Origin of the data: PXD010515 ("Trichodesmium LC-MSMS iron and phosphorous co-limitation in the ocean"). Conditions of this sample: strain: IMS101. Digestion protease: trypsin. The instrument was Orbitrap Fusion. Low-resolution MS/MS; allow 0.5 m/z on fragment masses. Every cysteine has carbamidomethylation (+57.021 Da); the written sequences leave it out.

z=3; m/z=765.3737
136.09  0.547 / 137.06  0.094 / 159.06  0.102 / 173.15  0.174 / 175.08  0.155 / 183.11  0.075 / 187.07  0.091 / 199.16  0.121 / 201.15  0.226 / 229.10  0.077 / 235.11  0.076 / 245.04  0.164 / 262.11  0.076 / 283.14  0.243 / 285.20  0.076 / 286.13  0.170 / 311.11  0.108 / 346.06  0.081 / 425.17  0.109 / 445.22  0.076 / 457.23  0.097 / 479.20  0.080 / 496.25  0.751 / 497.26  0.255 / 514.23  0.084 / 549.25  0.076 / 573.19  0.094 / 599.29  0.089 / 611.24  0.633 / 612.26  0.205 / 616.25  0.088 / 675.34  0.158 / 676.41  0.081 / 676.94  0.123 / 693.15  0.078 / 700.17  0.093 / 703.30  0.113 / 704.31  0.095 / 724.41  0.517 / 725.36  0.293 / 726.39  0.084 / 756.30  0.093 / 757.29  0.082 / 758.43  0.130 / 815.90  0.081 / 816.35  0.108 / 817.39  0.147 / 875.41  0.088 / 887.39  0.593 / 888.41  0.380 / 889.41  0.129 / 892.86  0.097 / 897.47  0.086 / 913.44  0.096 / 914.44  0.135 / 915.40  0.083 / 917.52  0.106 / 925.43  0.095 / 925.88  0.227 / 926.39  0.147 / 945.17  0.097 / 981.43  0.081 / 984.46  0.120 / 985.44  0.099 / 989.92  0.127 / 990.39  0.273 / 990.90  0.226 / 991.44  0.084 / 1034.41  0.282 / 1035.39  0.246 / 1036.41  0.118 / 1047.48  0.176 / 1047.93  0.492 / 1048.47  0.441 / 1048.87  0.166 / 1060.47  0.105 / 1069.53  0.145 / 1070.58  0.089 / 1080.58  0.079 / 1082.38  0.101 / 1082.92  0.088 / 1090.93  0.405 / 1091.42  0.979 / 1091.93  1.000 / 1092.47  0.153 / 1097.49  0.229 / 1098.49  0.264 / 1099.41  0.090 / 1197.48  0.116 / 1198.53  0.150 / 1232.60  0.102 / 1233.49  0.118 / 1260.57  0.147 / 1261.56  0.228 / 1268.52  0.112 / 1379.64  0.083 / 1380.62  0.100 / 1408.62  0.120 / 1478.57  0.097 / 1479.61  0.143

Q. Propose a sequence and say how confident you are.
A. ISDETNRPIAYFYLDAYSR
Probability: 0.99

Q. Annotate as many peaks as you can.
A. 136.09 (immonium Y) | 173.15 (a2) | 175.08 (y1) | 183.11 (b2-H2O) | 201.15 (b2) | 262.11 (y2) | 425.17 (y3) | 445.22 (b4) | 457.23 (b8++) | 479.20 (y4-NH3) | 496.25 (y4) | 497.26 (y4 isotope) | 514.23 (b9++) | 549.25 (b10++) | 599.29 (y9++) | 611.24 (y5) | 612.26 (y5 isotope) | 724.41 (y6) | 725.36 (y6 isotope) | 816.35 (b7) | 875.41 (y14++) | 887.39 (y7) | 888.41 (y7 isotope) | 913.44 (b8) | 925.43 (y15++) | 926.39 (b16-H2O++) | 989.92 (y16++) | 1034.41 (y8) | 1047.93 (y17++) | 1060.47 (b18++) | 1080.58 (b10-NH3) | 1091.42 (y18++) | 1097.49 (b10) | 1197.48 (y9) | 1260.57 (b11) | 1268.52 (y10)